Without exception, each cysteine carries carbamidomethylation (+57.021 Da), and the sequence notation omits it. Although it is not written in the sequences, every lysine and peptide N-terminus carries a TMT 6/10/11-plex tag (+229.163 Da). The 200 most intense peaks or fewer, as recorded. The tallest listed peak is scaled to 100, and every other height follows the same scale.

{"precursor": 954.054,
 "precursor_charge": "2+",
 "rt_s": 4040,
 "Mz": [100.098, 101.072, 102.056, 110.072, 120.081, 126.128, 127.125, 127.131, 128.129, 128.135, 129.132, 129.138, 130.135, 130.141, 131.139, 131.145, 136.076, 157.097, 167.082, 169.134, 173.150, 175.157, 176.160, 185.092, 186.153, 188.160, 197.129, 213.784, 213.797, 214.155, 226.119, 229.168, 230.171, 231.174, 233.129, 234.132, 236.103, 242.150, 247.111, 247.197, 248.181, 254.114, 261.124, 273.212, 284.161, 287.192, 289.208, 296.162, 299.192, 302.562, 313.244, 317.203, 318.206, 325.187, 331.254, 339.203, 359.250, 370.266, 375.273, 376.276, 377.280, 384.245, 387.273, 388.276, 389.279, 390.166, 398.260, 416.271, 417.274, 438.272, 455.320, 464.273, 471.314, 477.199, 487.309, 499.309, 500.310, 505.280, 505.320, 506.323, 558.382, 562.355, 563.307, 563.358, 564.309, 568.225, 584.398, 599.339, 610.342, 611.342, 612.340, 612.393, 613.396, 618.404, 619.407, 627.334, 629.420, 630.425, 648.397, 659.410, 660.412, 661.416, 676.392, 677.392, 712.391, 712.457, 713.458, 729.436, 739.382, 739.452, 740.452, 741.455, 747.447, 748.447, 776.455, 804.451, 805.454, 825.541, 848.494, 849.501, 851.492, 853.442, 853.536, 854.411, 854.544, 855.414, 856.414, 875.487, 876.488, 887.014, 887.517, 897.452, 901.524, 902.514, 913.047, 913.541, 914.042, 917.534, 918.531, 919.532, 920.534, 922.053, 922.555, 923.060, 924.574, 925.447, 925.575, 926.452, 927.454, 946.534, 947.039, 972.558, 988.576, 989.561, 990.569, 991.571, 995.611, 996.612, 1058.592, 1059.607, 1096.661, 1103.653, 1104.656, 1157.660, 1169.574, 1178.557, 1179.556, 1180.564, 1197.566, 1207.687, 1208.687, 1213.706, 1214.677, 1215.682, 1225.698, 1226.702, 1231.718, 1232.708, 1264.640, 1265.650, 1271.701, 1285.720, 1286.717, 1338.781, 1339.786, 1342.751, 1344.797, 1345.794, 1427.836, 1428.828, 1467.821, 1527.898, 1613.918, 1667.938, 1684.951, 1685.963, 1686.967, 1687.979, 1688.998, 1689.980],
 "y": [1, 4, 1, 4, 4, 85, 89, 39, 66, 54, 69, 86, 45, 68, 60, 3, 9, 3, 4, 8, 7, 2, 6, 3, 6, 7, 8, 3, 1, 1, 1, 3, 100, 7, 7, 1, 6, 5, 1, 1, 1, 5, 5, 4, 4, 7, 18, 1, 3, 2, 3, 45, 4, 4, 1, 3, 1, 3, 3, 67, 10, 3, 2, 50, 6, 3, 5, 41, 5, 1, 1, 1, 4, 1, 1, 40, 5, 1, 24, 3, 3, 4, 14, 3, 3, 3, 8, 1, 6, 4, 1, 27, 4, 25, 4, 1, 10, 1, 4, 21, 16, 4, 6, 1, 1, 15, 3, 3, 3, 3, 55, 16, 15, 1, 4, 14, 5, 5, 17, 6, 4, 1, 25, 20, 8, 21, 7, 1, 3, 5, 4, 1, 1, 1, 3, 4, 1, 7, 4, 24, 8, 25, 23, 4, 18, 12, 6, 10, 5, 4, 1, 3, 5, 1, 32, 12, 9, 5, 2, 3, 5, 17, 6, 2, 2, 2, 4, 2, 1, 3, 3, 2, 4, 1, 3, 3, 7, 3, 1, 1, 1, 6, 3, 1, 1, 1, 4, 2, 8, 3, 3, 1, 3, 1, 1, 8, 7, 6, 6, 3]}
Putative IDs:
* SVM(+15.99)LQIAATELEK (99%)
Modified residues: oxidation on M3 | Chemical formula: C78[13C]8H149N17[15N]2O26S | Intensity explained: 78% | Backbone bonds with an ion: 12 of 12 | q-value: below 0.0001 | From protein: Troponin I, fast skeletal muscle (Tnni2, P13412) | Neutral mass: 1906.093 Da
Fragment assignments: 101.072 is immonium Q | 102.056 is immonium E | 126.128 is reporter ion | 127.125 is reporter ion | 127.131 is reporter ion | 128.129 is reporter ion | 128.135 is reporter ion | 129.132 is reporter ion | 129.138 is reporter ion | 130.135 is reporter ion | 130.141 is reporter ion | 131.139 is reporter ion | 131.145 is reporter ion | 214.155 is internal-LQ-28 | 230.171 is intact tag | 231.174 is intact tag isotope | 242.150 is internal-LQ | 247.111 is internal-VM(+15.99) | 289.208 is a1 | 317.203 is b1 | 318.206 is b1 isotope | 359.250 is y1-17 | 376.276 is y1 | 377.280 is y1 isotope | 388.276 is a2 | 389.279 is a2 isotope | 398.260 is b2-18 | 416.271 is b2 | 417.274 is b2 isotope | 487.309 is y2-18 | 499.309 is b3-64 | 500.310 is b3-64 isotope | 505.320 is y2 | 506.323 is y2 isotope | 563.307 is b3 | 564.309 is b3 isotope | 612.393 is b4-64 | 613.396 is b4-64 isotope | 618.404 is y3 | 619.407 is y3 isotope | 648.397 is a4 | 676.392 is b4 | 677.392 is b4 isotope | 729.436 is y4-18 | 740.452 is b5-64 | 741.455 is b5-64 isotope | 747.447 is y4 | 748.447 is y4 isotope | 776.455 is a5 | 804.451 is b5 | 805.454 is b5 isotope | 848.494 is y5 | 849.501 is y5 isotope | 853.536 is b6-64 | 854.544 is b6-64 isotope | 901.524 is y6-18 | 917.534 is b6 | 918.531 is b6 isotope | 919.532 is y6 | 920.534 is y6 isotope | 922.053 is parent-64^2 | 922.555 is parent-64^2 isotope | 923.060 is parent-64^2 2nd isotope | 924.574 is b7-64 | 925.575 is b7-64 isotope | 972.558 is y7-18 | 988.576 is b7 | 990.569 is y7 | 991.571 is y7 isotope | 995.611 is b8-64 | 996.612 is b8-64 isotope | 1059.607 is b8 | 1096.661 is b9-64 | 1103.653 is y8 | 1104.656 is y8 isotope | 1213.706 is y9-18 | 1214.677 is y9-17 | 1215.682 is y9-17 isotope | 1225.698 is b10-64 | 1226.702 is b10-64 isotope | 1231.718 is y9 | 1271.701 is b10-18 | 1338.781 is b11-64 | 1339.786 is b11-64 isotope | 1344.797 is y10 | 1345.794 is y10 isotope | 1427.836 is y11-64 | 1428.828 is y11-64 isotope | 1467.821 is b12-64

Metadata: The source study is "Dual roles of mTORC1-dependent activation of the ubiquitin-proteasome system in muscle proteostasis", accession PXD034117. The sample was obtained from Mus musculus. Sample details: material: skeletal muscle. enzyme=trypsin. The experiment used Q Exactive HF as its mass spectrometer.